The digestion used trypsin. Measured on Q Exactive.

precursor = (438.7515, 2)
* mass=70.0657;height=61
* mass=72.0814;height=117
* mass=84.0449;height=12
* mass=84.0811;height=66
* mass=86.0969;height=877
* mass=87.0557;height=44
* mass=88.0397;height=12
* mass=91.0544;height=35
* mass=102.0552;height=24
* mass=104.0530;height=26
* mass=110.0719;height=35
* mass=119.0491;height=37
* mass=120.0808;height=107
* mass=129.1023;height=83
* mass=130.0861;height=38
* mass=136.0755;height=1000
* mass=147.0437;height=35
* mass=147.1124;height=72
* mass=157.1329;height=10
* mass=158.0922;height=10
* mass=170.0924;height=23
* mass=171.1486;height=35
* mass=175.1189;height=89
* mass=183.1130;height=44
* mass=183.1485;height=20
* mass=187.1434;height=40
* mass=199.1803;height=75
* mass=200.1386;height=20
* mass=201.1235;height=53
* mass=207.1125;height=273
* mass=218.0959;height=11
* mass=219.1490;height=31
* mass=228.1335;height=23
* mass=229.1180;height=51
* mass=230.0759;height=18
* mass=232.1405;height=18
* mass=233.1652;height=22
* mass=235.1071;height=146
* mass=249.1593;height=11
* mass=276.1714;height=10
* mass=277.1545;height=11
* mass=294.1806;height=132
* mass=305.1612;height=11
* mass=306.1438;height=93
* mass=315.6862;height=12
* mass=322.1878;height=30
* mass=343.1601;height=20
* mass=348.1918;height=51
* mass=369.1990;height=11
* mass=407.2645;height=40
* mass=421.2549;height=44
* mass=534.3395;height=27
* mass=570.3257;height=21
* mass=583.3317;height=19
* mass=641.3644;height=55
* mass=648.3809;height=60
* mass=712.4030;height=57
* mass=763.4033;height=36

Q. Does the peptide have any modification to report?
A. No, none to report.

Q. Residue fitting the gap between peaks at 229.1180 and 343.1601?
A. Gap of 114.0421 observed, consistent with residue mass 114.0429 for asparagine (N).

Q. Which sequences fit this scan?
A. LDNLVFR 0.99

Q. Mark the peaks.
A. 86.0969 immonium L/I | 72.0814 immonium V | 120.0808 immonium F | 175.1189 y1+ | 648.3809 y5+ | 201.1235 a2+ | 229.1180 b2+ | 87.0557 immonium N | 421.2549 y3+ | 763.4033 y6+ | 322.1878 y2+ | 534.3395 y4+ | 343.1601 b3+ | 88.0397 immonium D | 305.1612 y2-NH3+ | 158.0922 y1-NH3+
Apparently also in the isolation window: YAAYLFK (2+), giving 147.1124 y1+ | 235.1071 b2+ | 294.1806 y2+ | 306.1438 b3+ | 407.2645 y3+ | 570.3257 y4+ | 641.3644 y5+ | 712.4030 y6+